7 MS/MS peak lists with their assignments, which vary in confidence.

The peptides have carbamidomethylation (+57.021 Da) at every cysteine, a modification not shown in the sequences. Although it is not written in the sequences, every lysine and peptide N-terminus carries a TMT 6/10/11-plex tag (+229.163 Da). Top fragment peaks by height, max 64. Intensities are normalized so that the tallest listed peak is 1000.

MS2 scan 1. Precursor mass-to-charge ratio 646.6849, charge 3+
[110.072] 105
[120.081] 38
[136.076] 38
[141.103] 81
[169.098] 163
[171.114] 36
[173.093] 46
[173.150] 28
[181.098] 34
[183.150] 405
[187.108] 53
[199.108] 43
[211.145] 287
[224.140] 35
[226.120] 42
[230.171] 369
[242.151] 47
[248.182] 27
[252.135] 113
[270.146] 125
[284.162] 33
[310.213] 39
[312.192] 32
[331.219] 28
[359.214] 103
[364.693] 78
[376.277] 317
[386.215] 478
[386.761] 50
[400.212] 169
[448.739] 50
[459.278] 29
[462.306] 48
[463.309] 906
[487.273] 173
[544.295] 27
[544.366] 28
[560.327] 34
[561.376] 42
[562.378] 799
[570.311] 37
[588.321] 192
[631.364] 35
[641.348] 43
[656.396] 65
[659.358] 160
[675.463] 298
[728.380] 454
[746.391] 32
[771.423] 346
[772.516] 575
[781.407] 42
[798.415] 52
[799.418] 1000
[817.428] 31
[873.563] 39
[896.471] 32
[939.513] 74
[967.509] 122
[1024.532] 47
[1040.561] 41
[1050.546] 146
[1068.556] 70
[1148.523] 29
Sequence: EQTAS[Phospho]APATPLVSK
Confidence in the match: confident
Molecular formula: C76[13C]8H143N18[15N]2O29P
Theoretical neutral mass: 1937.0277 Da
Neutral mass: 1937.033 Da
Ion assignments:
[110.072] 105 ?
[120.081] 38 ?
[136.076] 38 ?
[141.103] 81 int. AP-CO
[169.098] 163 int. AP
[171.114] 36 int. TP-CO
[173.093] 46 int. TA
[173.150] 28 ?
[181.098] 34 int. TP-H2O
[183.150] 405 int. PL-CO
[187.108] 53 int. VS
[199.108] 43 int. TP
[211.145] 287 int. PL
[224.140] 35 ?
[226.120] 42 ?
[230.171] 369 cleaved tag
[242.151] 47 ?
[248.182] 27 ?
[252.135] 113 int. PAT-H2O
[270.146] 125 int. PAT
[284.162] 33 ?
[310.213] 39 int. PLV
[312.192] 32 int. TPL
[331.219] 28 a1
[359.214] 103 b1
[364.693] 78 ?
[376.277] 317 y1
[386.215] 478 ?
[386.761] 50 y5++
[400.212] 169 ?
[448.739] 50 ?
[459.278] 29 a2
[462.306] 48 ?
[463.309] 906 y2
[487.273] 173 b2
[544.295] 27 ?
[544.366] 28 y3-H2O
[560.327] 34 a3
[561.376] 42 ?
[562.378] 799 y3
[570.311] 37 b3-H2O
[588.321] 192 b3
[631.364] 35 a4
[641.348] 43 b4-H2O
[656.396] 65 ?
[659.358] 160 b4
[675.463] 298 y4
[728.380] 454 b5-H3PO4
[746.391] 32 ?
[771.423] 346 ?
[772.516] 575 y5
[781.407] 42 ?
[798.415] 52 ?
[799.418] 1000 b6-H3PO4
[817.428] 31 ?
[873.563] 39 y6
[896.471] 32 b7-H3PO4
[939.513] 74 ?
[967.509] 122 b8-H3PO4
[1024.532] 47 ?
[1040.561] 41 ?
[1050.546] 146 ?
[1068.556] 70 b9-H3PO4
[1148.523] 29 b9-H2O

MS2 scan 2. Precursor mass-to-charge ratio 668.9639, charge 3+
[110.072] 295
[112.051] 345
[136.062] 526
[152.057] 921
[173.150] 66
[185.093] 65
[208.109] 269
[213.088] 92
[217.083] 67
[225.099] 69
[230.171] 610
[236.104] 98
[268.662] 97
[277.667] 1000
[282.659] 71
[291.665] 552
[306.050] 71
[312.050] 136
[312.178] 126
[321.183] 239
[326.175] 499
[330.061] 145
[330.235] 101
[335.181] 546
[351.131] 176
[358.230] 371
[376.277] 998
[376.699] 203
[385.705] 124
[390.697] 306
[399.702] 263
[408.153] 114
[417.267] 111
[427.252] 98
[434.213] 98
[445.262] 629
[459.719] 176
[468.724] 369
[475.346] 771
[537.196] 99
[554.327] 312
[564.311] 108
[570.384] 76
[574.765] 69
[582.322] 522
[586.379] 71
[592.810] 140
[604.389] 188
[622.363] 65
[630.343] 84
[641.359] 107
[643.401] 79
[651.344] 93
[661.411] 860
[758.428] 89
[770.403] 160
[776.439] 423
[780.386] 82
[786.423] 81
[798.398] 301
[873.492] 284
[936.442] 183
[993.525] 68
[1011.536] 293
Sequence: QSHSES[Phospho]S[Phospho]PDGEVK
Confidence in the match: likely
Also possible: QSHS[Phospho]ESS[Phospho]PDGEVK [unlikely]
Localization is not certain.
Neutral mass: 2003.870 Da
Ion assignments for the leading candidate:
[110.072] 295 Imm-H
[112.051] 345 ?
[136.062] 526 ?
[152.057] 921 ?
[173.150] 66 ?
[185.093] 65 int. PD-CO
[208.109] 269 ?
[213.088] 92 int. PD
[217.083] 67 int. SE
[225.099] 69 int. SH
[230.171] 610 cleaved tag
[236.104] 98 ?
[268.662] 97 ?
[277.667] 1000 ?
[282.659] 71 b3-H2O++
[291.665] 552 b3++
[306.050] 71 ?
[312.050] 136 ?
[312.178] 126 ?
[321.183] 239 ?
[326.175] 499 b4-H2O++
[330.061] 145 ?
[330.235] 101 a1
[335.181] 546 b4++
[351.131] 176 ?
[358.230] 371 b1
[376.277] 998 y1
[376.699] 203 ?
[385.705] 124 ?
[390.697] 306 b5-H2O++
[399.702] 263 b5++
[408.153] 114 ?
[417.267] 111 a2
[427.252] 98 b2-H2O
[434.213] 98 b6-H3PO4++
[445.262] 629 b2
[459.719] 176 ?
[468.724] 369 ?
[475.346] 771 y2
[537.196] 99 ?
[554.327] 312 a3
[564.311] 108 b3-H2O
[570.384] 76 ?
[574.765] 69 ?
[582.322] 522 b3
[586.379] 71 y3-H2O
[592.810] 140 ?
[604.389] 188 y3
[622.363] 65 ?
[630.343] 84 ?
[641.359] 107 ?
[643.401] 79 y4-H2O
[651.344] 93 b4-H2O
[661.411] 860 y4
[758.428] 89 y5-H2O
[770.403] 160 a5
[776.439] 423 y5
[780.386] 82 b5-H2O
[786.423] 81 ?
[798.398] 301 b5
[873.492] 284 y6
[936.442] 183 ?
[993.525] 68 ?
[1011.536] 293 ?

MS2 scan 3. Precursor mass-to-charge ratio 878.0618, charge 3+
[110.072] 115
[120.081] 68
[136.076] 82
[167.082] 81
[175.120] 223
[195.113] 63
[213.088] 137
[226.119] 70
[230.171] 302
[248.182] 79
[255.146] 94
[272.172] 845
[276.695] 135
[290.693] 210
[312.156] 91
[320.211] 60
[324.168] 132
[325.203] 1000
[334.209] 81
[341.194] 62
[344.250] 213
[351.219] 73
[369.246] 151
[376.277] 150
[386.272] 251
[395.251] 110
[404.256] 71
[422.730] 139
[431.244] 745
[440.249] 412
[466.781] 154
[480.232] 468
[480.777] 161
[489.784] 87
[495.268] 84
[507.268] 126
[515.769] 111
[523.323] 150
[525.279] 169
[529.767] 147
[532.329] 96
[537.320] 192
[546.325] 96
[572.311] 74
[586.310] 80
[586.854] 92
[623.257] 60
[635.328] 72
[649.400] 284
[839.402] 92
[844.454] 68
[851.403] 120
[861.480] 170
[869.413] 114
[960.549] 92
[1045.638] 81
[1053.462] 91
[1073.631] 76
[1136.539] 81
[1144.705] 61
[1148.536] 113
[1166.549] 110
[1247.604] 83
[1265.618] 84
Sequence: RPPS[Phospho]PDVIVLS[Phospho]DSEQPSS[Phospho]PR
Confidence in the match: probable
Molecular formula: C100[13C]4H174N28[15N]O44P3
Theoretical neutral mass: 2631.1587 Da
Neutral mass: 2631.164 Da
Ion assignments:
[110.072] 115 ?
[120.081] 68 ?
[136.076] 82 ?
[167.082] 81 ?
[175.120] 223 y1
[195.113] 63 int. PP
[213.088] 137 int. PD
[226.119] 70 int. QP
[230.171] 302 cleaved tag
[248.182] 79 ?
[255.146] 94 y2-NH3
[272.172] 845 y2
[276.695] 135 ?
[290.693] 210 b3++
[312.156] 91 int. PDV
[320.211] 60 ?
[324.168] 132 ?
[325.203] 1000 b4-H3PO4++
[334.209] 81 ?
[341.194] 62 y3-H3PO4
[344.250] 213 ?
[351.219] 73 ?
[369.246] 151 ?
[376.277] 150 ?
[386.272] 251 b1
[395.251] 110 ?
[404.256] 71 ?
[422.730] 139 ?
[431.244] 745 b6-H3PO4++
[440.249] 412 ?
[466.781] 154 ?
[480.232] 468 b6++
[480.777] 161 b7-H3PO4++
[489.784] 87 ?
[495.268] 84 ?
[507.268] 126 ?
[515.769] 111 ?
[523.323] 150 ?
[525.279] 169 y5-H3PO4
[529.767] 147 b7++
[532.329] 96 ?
[537.320] 192 b8-H3PO4++
[546.325] 96 ?
[572.311] 74 ?
[586.310] 80 b8++
[586.854] 92 b9-H3PO4++
[623.257] 60 y5
[635.328] 72 ?
[649.400] 284 b4-H3PO4
[839.402] 92 ?
[844.454] 68 ?
[851.403] 120 ?
[861.480] 170 b6-H3PO4
[869.413] 114 y8-H3PO4
[960.549] 92 b7-H3PO4
[1045.638] 81 ?
[1053.462] 91 ?
[1073.631] 76 b8-H3PO4
[1136.539] 81 ?
[1144.705] 61 ?
[1148.536] 113 ?
[1166.549] 110 ?
[1247.604] 83 ?
[1265.618] 84 ?

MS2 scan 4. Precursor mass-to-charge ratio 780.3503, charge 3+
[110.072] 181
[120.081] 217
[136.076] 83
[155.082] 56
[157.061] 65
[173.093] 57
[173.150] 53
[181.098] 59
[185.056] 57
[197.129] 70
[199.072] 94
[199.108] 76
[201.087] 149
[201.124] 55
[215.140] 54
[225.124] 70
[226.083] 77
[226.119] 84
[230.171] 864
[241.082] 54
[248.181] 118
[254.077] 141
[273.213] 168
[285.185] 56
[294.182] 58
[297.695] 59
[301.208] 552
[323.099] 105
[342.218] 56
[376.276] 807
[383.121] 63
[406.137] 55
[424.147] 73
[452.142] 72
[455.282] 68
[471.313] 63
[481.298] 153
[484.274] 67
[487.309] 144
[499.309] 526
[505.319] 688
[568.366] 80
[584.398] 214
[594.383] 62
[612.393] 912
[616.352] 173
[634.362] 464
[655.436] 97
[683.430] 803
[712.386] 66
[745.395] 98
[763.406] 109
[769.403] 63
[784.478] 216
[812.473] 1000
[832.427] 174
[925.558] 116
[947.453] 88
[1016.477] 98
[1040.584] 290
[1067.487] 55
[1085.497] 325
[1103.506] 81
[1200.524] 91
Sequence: APTLAELDSS[Phospho]DS[Phospho]EEEK
Confidence in the match: possible
Also possible: APTLAELDS[Phospho]SDS[Phospho]EEEK [possible]
Localization is not certain.
Neutral mass: 2338.029 Da
Ion assignments for the leading candidate:
[110.072] 181 ?
[120.081] 217 ?
[136.076] 83 ?
[155.082] 56 ?
[157.061] 65 ?
[173.093] 57 int. AE-CO
[173.150] 53 ?
[181.098] 59 int. PT-H2O
[185.056] 57 ?
[197.129] 70 int. TL-H2O
[199.072] 94 ?
[199.108] 76 int. PT
[201.087] 149 int. AE
[201.124] 55 ?
[215.140] 54 int. TL
[225.124] 70 ?
[226.083] 77 ?
[226.119] 84 ?
[230.171] 864 cleaved tag
[241.082] 54 ?
[248.181] 118 ?
[254.077] 141 ?
[273.213] 168 a1
[285.185] 56 ?
[294.182] 58 ?
[297.695] 59 ?
[301.208] 552 b1
[323.099] 105 ?
[342.218] 56 ?
[376.276] 807 y1
[383.121] 63 ?
[406.137] 55 ?
[424.147] 73 ?
[452.142] 72 ?
[455.282] 68 ?
[471.313] 63 a3
[481.298] 153 b3-H2O
[484.274] 67 ?
[487.309] 144 y2-H2O
[499.309] 526 b3
[505.319] 688 y2
[568.366] 80 ?
[584.398] 214 a4
[594.383] 62 b4-H2O
[612.393] 912 b4
[616.352] 173 y3-H2O
[634.362] 464 y3
[655.436] 97 a5
[683.430] 803 b5
[712.386] 66 ?
[745.395] 98 y4-H2O
[763.406] 109 y4
[769.403] 63 ?
[784.478] 216 a6
[812.473] 1000 b6
[832.427] 174 y5-H3PO4
[925.558] 116 b7
[947.453] 88 y6-H3PO4
[1016.477] 98 ?
[1040.584] 290 b8
[1067.487] 55 ?
[1085.497] 325 ?
[1103.506] 81 ?
[1200.524] 91 ?

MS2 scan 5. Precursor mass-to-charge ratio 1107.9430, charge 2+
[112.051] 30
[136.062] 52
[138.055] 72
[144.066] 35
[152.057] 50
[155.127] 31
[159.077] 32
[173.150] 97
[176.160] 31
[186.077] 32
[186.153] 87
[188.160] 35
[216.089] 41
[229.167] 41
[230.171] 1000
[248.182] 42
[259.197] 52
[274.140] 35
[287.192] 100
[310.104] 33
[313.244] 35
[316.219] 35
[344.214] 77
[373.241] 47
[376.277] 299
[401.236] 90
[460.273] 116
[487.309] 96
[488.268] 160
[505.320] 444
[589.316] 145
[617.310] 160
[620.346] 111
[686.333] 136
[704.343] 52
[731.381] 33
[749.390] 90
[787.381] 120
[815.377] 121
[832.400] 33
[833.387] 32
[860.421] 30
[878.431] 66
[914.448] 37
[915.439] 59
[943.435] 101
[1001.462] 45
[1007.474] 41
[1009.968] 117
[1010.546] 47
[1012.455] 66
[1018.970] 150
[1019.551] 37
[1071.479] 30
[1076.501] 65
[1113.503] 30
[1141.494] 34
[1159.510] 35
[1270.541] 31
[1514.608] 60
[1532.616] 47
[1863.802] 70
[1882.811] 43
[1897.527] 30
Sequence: GGGSES[Phospho]EQS[Phospho]EEEDEK
Confidence in the match: confident
Molecular formula: C76[13C]8H135N19[15N]2O44P2
Theoretical neutral mass: 2213.8656 Da
Neutral mass: 2213.871 Da
Ion assignments:
[112.051] 30 ?
[136.062] 52 ?
[138.055] 72 ?
[144.066] 35 ?
[152.057] 50 ?
[155.127] 31 ?
[159.077] 32 ?
[173.150] 97 ?
[176.160] 31 ?
[186.077] 32 ?
[186.153] 87 ?
[188.160] 35 ?
[216.089] 41 ?
[229.167] 41 ?
[230.171] 1000 cleaved tag
[248.182] 42 ?
[259.197] 52 a1
[274.140] 35 ?
[287.192] 100 b1
[310.104] 33 ?
[313.244] 35 ?
[316.219] 35 a2
[344.214] 77 b2
[373.241] 47 a3
[376.277] 299 y1
[401.236] 90 b3
[460.273] 116 a4
[487.309] 96 y2-H2O
[488.268] 160 b4
[505.320] 444 y2
[589.316] 145 a5
[617.310] 160 b5
[620.346] 111 y3
[686.333] 136 b6-H3PO4
[704.343] 52 ?
[731.381] 33 y4-H2O
[749.390] 90 y4
[787.381] 120 ?
[815.377] 121 b7-H3PO4
[832.400] 33 ?
[833.387] 32 ?
[860.421] 30 y5-H2O
[878.431] 66 y5
[914.448] 37 ?
[915.439] 59 ?
[943.435] 101 b8-H3PO4
[1001.462] 45 ?
[1007.474] 41 y6
[1009.968] 117 ?
[1010.546] 47 ?
[1012.455] 66 ?
[1018.970] 150 ?
[1019.551] 37 ?
[1071.479] 30 ?
[1076.501] 65 y7-H3PO4
[1113.503] 30 ?
[1141.494] 34 ?
[1159.510] 35 ?
[1270.541] 31 ?
[1514.608] 60 ?
[1532.616] 47 ?
[1863.802] 70 ?
[1882.811] 43 ?
[1897.527] 30 ?

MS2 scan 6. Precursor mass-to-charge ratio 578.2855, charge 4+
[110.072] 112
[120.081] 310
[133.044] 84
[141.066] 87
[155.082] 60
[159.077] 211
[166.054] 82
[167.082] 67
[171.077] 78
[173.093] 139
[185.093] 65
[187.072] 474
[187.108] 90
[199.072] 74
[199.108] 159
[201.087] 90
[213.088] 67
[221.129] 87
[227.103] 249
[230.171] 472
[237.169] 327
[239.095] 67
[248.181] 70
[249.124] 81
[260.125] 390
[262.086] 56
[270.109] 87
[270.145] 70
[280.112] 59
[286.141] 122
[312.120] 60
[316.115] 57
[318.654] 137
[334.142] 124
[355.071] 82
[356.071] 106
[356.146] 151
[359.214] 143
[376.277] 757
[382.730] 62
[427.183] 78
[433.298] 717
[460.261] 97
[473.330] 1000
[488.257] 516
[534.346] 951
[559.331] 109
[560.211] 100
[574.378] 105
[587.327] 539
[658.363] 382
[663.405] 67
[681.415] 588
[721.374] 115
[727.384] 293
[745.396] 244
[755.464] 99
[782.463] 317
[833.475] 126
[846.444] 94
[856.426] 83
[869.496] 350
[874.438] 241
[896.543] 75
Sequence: EEVASEPEEAAS[Phospho]PTTPK
Confidence in the match: probable
Also possible: EEVASEPEEAASPT[Phospho]TPK [unlikely]
Localization is not certain.
Molecular formula: C90[13C]8H159N20[15N]2O39P
Theoretical neutral mass: 2309.1081 Da
Neutral mass: 2309.113 Da
Ion assignments for the leading candidate:
[110.072] 112 ?
[120.081] 310 ?
[133.044] 84 ?
[141.066] 87 ?
[155.082] 60 ?
[159.077] 211 ?
[166.054] 82 ?
[167.082] 67 ?
[171.077] 78 ?
[173.093] 139 ?
[185.093] 65 ?
[187.072] 474 ?
[187.108] 90 ?
[199.072] 74 ?
[199.108] 159 ?
[201.087] 90 ?
[213.088] 67 ?
[221.129] 87 ?
[227.103] 249 ?
[230.171] 472 cleaved tag
[237.169] 327 y2++
[239.095] 67 ?
[248.181] 70 ?
[249.124] 81 ?
[260.125] 390 ?
[262.086] 56 ?
[270.109] 87 ?
[270.145] 70 ?
[280.112] 59 ?
[286.141] 122 ?
[312.120] 60 ?
[316.115] 57 ?
[318.654] 137 ?
[334.142] 124 ?
[355.071] 82 ?
[356.071] 106 ?
[356.146] 151 int. EPE
[359.214] 143 b1
[376.277] 757 y1
[382.730] 62 ?
[427.183] 78 int. PEEA
[433.298] 717 ?
[460.261] 97 a2
[473.330] 1000 y2
[488.257] 516 b2
[534.346] 951 ?
[559.331] 109 a3
[560.211] 100 ?
[574.378] 105 y3
[587.327] 539 b3
[658.363] 382 b4
[663.405] 67 ?
[681.415] 588 ?
[721.374] 115 ?
[727.384] 293 b5-H2O
[745.396] 244 b5
[755.464] 99 ?
[782.463] 317 ?
[833.475] 126 ?
[846.444] 94 a6
[856.426] 83 b6-H2O
[869.496] 350 ?
[874.438] 241 b6
[896.543] 75 ?

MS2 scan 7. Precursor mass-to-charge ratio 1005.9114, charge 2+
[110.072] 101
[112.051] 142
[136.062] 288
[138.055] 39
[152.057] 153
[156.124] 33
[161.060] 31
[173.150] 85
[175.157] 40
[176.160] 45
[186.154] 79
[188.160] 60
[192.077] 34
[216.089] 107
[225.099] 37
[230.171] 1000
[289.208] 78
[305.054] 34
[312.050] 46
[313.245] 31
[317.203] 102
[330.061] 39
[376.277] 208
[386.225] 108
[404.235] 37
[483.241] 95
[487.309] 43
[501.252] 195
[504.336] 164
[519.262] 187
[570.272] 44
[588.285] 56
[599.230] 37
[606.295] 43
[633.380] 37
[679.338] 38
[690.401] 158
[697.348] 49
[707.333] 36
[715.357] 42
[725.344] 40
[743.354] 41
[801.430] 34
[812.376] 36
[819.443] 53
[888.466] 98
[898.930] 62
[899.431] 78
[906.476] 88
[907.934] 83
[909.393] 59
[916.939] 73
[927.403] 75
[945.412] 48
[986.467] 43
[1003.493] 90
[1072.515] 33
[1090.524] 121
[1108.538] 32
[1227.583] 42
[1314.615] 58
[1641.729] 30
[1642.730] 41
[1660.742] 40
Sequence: SSDSHS[Phospho]DS[Phospho]EGEQK
Confidence in the match: possible
Also possible: SSDS[Phospho]HSDS[Phospho]EGEQK [unlikely]; SS[Phospho]DSHSDS[Phospho]EGEQK [unlikely]
Localization is not certain.
Neutral mass: 2009.808 Da
Ion assignments for the leading candidate:
[110.072] 101 Imm-H
[112.051] 142 ?
[136.062] 288 ?
[138.055] 39 ?
[152.057] 153 ?
[156.124] 33 ?
[161.060] 31 ?
[173.150] 85 ?
[175.157] 40 ?
[176.160] 45 ?
[186.154] 79 ?
[188.160] 60 ?
[192.077] 34 ?
[216.089] 107 ?
[225.099] 37 ?
[230.171] 1000 cleaved tag
[289.208] 78 a1
[305.054] 34 ?
[312.050] 46 ?
[313.245] 31 ?
[317.203] 102 b1
[330.061] 39 ?
[376.277] 208 y1
[386.225] 108 b2-H2O
[404.235] 37 b2
[483.241] 95 ?
[487.309] 43 y2-NH3
[501.252] 195 b3-H2O
[504.336] 164 y2
[519.262] 187 b3
[570.272] 44 ?
[588.285] 56 b4-H2O
[599.230] 37 ?
[606.295] 43 b4
[633.380] 37 y3
[679.338] 38 ?
[690.401] 158 y4
[697.348] 49 ?
[707.333] 36 ?
[715.357] 42 a5
[725.344] 40 b5-H2O
[743.354] 41 b5
[801.430] 34 y5-H2O
[812.376] 36 b6-H3PO4
[819.443] 53 y5
[888.466] 98 y6-H3PO4
[898.930] 62 ?
[899.431] 78 ?
[906.476] 88 ?
[907.934] 83 ?
[909.393] 59 ?
[916.939] 73 ?
[927.403] 75 b7-H3PO4
[945.412] 48 ?
[986.467] 43 ?
[1003.493] 90 y7-H3PO4
[1072.515] 33 ?
[1090.524] 121 ?
[1108.538] 32 ?
[1227.583] 42 ?
[1314.615] 58 ?
[1641.729] 30 ?
[1642.730] 41 ?
[1660.742] 40 ?

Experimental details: The sample was prepared from Mus musculus.